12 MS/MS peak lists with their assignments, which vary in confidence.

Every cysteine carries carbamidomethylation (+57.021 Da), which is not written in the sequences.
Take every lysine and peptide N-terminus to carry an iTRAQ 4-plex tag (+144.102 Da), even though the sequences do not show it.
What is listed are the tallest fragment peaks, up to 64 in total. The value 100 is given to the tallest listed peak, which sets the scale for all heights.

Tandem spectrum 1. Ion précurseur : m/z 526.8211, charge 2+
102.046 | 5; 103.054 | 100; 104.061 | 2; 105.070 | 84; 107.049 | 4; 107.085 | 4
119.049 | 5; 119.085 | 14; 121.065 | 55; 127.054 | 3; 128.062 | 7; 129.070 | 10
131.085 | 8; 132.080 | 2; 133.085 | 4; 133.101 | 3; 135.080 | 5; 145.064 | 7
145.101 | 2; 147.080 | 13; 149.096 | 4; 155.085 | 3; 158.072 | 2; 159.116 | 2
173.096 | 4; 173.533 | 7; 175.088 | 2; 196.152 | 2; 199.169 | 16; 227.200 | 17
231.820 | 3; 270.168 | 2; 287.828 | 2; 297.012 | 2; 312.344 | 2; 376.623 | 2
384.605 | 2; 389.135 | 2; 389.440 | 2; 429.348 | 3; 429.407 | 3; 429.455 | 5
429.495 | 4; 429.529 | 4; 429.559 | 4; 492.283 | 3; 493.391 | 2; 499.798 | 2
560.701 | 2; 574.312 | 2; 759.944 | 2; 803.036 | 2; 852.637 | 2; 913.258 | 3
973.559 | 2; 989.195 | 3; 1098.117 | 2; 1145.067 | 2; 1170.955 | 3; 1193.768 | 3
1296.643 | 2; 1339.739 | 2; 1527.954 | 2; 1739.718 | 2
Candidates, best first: not identified

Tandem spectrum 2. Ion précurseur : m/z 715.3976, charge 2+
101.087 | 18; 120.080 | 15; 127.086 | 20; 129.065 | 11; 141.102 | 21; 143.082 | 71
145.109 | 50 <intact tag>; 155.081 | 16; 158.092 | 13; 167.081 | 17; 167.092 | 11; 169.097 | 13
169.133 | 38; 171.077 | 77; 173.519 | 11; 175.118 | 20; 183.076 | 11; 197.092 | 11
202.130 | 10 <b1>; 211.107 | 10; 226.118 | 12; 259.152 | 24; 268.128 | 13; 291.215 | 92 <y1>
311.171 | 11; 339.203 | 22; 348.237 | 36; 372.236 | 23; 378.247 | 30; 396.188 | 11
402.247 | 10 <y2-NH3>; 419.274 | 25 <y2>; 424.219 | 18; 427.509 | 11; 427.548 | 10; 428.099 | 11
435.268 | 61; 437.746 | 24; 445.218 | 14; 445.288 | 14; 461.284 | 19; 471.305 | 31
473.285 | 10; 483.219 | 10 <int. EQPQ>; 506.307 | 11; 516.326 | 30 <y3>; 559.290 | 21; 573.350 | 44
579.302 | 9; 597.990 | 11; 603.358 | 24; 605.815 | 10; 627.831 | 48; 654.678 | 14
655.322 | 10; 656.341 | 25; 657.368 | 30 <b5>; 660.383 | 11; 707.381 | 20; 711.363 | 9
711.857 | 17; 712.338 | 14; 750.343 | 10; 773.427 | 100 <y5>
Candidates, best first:
1. GNIVEEQPQK: 0.40
2. GGHM[Oxidation]IAVSPQK at M+1: 0.10
The fragments do not clearly separate these candidates.

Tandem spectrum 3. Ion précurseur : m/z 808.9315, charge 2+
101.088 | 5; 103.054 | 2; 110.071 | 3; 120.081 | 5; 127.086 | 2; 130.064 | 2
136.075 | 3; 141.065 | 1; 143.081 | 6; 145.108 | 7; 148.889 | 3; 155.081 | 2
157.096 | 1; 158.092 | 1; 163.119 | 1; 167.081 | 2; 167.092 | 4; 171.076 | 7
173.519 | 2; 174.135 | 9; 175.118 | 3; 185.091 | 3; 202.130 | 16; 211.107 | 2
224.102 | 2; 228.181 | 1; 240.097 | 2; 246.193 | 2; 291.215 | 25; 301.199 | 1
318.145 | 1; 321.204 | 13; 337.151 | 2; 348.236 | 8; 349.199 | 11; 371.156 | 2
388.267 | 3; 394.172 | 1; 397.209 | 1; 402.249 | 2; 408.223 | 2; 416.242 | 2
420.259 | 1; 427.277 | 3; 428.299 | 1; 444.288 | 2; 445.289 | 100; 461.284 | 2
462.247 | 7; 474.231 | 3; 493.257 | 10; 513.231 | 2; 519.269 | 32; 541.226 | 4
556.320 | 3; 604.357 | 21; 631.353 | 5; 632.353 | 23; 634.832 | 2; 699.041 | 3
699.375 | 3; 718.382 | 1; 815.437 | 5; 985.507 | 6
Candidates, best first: unassigned

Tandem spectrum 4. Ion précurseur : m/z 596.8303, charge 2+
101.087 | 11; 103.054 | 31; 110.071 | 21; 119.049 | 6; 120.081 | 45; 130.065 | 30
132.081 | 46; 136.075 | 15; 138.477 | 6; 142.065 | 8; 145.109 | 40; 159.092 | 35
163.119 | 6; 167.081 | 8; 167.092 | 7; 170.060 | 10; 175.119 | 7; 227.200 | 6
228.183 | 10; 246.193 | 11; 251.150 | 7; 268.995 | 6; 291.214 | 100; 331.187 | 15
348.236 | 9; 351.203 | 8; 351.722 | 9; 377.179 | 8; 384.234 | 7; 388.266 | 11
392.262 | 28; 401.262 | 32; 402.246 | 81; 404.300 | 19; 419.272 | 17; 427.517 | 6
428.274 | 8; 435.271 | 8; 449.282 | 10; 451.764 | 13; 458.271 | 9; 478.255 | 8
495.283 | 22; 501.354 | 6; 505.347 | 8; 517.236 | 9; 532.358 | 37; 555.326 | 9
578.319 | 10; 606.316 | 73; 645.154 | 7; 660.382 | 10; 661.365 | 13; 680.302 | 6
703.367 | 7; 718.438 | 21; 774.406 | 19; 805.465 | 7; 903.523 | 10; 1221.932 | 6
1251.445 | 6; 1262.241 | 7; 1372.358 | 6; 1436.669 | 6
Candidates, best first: unknown

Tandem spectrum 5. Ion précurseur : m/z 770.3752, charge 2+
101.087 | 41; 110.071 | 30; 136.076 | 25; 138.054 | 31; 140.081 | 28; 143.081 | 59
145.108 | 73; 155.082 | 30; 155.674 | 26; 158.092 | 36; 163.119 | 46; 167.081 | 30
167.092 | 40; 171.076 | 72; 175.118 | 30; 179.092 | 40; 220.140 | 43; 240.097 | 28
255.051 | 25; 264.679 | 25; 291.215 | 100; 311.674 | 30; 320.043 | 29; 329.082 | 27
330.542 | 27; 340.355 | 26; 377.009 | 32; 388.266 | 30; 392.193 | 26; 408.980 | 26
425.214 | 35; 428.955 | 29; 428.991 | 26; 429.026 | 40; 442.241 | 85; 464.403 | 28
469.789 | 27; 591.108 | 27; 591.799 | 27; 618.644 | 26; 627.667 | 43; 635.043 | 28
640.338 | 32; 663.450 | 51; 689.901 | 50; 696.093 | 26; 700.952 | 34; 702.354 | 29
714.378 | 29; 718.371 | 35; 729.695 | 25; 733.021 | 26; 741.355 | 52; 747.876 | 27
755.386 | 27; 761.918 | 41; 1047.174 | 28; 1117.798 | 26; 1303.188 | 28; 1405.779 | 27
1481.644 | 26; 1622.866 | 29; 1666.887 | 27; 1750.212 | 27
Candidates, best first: unassigned

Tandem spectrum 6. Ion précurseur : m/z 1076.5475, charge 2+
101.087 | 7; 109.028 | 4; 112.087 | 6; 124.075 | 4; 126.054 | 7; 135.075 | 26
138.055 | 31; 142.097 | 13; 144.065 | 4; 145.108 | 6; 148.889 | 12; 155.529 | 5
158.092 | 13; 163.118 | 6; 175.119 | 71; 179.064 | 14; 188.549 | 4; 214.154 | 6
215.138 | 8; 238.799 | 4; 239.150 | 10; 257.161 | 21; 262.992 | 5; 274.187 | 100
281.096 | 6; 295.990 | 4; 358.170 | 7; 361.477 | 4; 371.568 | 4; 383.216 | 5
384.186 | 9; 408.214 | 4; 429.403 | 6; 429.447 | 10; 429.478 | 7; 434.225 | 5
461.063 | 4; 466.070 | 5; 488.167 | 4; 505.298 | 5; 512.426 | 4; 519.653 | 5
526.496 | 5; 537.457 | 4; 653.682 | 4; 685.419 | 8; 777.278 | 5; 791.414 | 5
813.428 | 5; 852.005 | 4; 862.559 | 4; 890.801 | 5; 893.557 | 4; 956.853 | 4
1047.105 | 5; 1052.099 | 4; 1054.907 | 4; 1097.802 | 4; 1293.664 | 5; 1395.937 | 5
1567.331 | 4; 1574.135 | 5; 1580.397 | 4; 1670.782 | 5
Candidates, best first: unidentified

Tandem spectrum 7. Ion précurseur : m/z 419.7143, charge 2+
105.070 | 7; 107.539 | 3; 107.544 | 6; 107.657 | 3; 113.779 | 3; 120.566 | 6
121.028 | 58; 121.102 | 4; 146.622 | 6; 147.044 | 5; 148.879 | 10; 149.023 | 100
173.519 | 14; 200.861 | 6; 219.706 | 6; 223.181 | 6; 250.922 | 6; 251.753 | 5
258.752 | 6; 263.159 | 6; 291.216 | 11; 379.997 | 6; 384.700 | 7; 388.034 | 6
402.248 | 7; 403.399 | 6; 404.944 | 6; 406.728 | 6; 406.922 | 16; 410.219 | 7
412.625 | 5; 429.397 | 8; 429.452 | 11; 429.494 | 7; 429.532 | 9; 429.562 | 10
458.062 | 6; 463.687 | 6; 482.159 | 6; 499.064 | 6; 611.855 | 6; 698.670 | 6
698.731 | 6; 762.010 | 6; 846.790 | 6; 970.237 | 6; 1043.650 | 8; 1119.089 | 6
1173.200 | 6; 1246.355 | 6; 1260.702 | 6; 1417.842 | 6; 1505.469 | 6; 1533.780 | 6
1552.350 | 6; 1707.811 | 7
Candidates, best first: no confident match

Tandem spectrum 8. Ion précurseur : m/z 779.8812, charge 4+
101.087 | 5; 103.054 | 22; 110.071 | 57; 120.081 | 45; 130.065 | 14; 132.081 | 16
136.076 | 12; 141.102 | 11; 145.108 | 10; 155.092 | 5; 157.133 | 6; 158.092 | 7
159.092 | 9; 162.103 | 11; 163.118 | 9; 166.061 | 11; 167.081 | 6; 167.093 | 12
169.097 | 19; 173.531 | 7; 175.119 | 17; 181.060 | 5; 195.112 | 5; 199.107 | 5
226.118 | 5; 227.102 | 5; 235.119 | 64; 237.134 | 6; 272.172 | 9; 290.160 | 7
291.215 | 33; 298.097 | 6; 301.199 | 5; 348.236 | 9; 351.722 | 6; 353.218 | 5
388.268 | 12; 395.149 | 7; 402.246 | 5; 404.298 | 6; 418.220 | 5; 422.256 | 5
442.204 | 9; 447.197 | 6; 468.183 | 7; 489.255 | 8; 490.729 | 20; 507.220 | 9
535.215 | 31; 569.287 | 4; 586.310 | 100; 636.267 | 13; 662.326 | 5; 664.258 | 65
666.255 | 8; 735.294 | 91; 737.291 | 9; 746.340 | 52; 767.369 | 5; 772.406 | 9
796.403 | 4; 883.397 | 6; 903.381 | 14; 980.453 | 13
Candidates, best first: none found

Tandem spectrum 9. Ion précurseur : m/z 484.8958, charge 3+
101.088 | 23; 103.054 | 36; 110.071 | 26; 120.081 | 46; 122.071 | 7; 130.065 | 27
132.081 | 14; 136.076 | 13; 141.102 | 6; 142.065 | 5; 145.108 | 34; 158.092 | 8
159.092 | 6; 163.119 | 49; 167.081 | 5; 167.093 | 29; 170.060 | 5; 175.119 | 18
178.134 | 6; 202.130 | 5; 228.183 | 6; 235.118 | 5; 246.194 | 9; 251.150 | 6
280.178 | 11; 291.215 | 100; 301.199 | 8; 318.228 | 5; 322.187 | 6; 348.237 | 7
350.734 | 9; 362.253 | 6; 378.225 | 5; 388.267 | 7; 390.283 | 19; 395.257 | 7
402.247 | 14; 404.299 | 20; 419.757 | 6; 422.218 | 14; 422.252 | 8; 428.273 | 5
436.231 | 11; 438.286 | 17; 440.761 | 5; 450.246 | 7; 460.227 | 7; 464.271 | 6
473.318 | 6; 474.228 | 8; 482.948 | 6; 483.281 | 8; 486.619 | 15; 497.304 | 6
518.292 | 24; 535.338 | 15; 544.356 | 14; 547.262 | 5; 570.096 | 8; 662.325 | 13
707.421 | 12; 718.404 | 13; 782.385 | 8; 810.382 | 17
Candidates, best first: unidentified

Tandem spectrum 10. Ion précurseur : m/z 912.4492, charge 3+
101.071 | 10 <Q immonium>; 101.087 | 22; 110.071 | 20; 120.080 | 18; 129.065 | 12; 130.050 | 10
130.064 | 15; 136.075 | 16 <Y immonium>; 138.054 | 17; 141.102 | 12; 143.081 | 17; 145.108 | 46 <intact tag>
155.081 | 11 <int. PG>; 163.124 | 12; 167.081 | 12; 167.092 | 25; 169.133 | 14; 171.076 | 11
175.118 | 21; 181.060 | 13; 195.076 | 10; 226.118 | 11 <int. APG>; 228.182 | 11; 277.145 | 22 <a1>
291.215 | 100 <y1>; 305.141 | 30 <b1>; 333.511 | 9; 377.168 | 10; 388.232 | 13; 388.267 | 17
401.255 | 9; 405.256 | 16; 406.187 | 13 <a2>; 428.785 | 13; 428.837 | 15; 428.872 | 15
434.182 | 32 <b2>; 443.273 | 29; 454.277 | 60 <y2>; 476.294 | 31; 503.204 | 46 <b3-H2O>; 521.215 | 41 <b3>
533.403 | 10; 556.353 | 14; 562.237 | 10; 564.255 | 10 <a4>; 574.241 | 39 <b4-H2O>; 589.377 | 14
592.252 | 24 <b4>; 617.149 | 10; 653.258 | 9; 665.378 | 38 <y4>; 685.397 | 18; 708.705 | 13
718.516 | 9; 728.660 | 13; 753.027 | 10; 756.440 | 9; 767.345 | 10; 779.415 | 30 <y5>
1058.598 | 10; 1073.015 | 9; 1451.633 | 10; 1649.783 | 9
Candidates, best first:
1. CESAPGCGVWQRPVIDNPNYK: 0.90
Calculated monoisotopic mass: 2734.3199 Da; Residues the ladder does not order: P5-D16, P18-N19

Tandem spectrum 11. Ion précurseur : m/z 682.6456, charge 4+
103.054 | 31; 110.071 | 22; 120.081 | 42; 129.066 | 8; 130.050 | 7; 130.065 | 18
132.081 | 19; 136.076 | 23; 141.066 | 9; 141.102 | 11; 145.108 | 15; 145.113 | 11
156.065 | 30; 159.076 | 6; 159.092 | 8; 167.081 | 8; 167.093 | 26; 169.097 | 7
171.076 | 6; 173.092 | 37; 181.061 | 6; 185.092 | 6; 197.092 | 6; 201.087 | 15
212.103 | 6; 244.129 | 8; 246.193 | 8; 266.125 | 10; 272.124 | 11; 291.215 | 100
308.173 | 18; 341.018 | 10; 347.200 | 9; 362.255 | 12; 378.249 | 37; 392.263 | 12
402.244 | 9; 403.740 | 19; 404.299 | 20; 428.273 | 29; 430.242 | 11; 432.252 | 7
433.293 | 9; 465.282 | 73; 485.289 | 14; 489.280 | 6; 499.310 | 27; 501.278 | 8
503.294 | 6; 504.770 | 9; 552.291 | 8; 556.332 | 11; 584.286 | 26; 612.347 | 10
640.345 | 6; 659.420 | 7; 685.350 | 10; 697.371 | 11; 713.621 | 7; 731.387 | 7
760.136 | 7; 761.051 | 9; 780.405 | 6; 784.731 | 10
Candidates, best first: no peptide assigned

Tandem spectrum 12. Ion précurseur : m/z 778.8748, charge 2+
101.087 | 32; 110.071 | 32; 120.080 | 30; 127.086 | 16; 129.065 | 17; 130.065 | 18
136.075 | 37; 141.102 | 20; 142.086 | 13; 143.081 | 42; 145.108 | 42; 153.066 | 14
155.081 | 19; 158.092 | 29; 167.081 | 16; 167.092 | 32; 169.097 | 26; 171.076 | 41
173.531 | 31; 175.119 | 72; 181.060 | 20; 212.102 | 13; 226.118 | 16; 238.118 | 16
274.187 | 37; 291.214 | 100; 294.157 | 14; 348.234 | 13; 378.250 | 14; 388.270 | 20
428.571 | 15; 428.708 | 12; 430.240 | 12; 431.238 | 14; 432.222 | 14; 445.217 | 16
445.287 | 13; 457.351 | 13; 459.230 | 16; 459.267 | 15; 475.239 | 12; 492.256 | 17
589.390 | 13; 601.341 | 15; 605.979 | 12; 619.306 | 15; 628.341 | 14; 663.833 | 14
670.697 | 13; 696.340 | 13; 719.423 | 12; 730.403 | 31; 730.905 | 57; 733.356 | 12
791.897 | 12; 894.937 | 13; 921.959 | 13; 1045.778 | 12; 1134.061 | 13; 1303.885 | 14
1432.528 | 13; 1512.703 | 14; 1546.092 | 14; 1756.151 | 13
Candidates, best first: no reliable match

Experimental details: organism=Homo sapiens. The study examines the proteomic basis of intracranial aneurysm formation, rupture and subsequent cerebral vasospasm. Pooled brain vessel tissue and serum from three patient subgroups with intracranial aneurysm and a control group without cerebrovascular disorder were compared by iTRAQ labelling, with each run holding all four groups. Recorded for this sample: material: brain vessel tissue; groups in itraq mix: control and three intracranial aneurysm subgroups (pooled). The sample was digested using trypsin. How were the spectra acquired? On LTQ Orbitrap, using HCD.